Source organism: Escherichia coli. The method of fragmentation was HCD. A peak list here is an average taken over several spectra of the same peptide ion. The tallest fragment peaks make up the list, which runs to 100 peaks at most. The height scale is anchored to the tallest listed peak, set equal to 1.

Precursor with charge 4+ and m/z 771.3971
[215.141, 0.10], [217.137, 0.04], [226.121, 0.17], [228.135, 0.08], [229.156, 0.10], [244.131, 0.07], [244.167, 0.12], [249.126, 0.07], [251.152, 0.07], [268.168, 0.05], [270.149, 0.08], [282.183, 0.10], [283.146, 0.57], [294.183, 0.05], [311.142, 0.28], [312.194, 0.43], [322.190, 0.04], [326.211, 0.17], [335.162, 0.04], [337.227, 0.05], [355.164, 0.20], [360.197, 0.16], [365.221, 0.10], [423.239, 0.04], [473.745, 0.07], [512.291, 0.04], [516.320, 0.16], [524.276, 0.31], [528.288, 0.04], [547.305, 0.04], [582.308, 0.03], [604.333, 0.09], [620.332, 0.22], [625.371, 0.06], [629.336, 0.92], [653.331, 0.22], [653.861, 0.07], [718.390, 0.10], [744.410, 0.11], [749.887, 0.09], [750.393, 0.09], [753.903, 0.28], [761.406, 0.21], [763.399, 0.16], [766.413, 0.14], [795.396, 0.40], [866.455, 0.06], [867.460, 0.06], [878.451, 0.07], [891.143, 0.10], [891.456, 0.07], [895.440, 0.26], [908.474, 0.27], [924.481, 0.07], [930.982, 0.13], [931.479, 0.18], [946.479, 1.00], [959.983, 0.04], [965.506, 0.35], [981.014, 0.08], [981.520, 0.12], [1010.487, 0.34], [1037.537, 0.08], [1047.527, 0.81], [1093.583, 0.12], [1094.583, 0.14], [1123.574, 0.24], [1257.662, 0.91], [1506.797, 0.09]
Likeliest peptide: LHKAHYVLMNVEAPQEVIDELETTFR
Confidence in the match: confident, 99%
Alternatives: none in contention
Mods: none | Molecular formula: C138H216N36O42S | Calculated monoisotopic mass: 3081.5594 Da | Matched intensity: 23% | Cleavages seen: 18 of 25 | Protein's organism: Escherichia coli
Identified fragments: 217.137 = b4-NH3 2+, 251.152 = b2, 294.183 = b5 2+, 322.190 = y2, 355.164 = internal-PQE, 423.239 = y3, 524.276 = y4, 547.305 = b9 2+, 604.333 = b10 2+, 653.331 = y5, 653.861 = b11 2+, 718.390 = b12 2+, 753.903 = b13 2+, 766.413 = y6, 866.455 = b15 2+, 878.451 = y22 3+, 930.982 = b16 2+, 931.479 = b16 2+ isotope, 1010.487 = y8, 1094.583 = b19 2+, 1123.574 = y9, 1506.797 = b13